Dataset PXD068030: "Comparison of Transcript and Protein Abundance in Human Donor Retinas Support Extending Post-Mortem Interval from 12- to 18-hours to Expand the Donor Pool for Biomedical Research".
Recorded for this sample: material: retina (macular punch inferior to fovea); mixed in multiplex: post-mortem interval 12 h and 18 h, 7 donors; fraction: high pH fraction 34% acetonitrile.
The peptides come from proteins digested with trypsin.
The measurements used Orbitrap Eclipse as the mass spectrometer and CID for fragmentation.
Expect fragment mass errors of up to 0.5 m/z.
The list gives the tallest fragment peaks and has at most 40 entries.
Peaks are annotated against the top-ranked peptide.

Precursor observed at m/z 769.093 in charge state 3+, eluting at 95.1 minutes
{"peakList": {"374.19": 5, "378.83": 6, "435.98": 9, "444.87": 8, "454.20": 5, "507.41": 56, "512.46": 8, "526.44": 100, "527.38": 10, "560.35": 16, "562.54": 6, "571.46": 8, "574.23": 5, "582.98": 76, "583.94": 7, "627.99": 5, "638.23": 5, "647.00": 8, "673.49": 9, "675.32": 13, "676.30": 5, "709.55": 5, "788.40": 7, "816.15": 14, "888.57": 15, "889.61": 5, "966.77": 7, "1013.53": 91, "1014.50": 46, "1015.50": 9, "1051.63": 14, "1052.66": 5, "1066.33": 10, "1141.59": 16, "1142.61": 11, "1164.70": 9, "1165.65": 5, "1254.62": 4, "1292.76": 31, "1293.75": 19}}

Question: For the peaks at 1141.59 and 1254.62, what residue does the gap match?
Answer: With a residue mass of 113.08, leucine or isoleucine (L/I) matches the gap of 113.03.

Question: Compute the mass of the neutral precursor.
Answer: 2304.257 Da, which is the difference m/z − 1.00728 multiplied by 3.

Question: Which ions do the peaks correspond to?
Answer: 374.19: y(3)+; 675.32: y(5)+; 788.40: y(6)+; 1013.53: y(8)+; 507.41: y(8)++; 1141.59: y(9)+; 571.46: y(9)++; 1254.62: y(10)+; 627.99: y(10)++; 709.55: y(11)++; 673.49: b(4)+; 888.57: b(6)+; 444.87: b(6)++; 1051.63: b(7)+; 526.44: b(7)++; 1164.70: b(8)+; 582.98: b(8)++; 1292.76: b(9)+; 647.00: b(9)++; 816.15: b(12)++; 966.77: b(14)++; 1066.33: b(16)++; 562.54: y(9)-H2O++; 560.35: y(4)+ or b(3)+; 676.30: y(5)+ isotope; 889.61: b(6)+ isotope; 1014.50: y(8)+ isotope; 1052.66: b(7)+ isotope; 1142.61: y(9)+ isotope; 1165.65: b(8)+ isotope; 1293.75: b(9)+ isotope

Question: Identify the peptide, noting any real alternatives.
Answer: (+304.21)-LAALTNYLQPQLDWQAR (99%)

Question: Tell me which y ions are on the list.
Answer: y3, y5, y6, y8, y9, y10 and y11.

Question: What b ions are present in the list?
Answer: b4, b6, b7, b8, b9, b12, b14 and b16.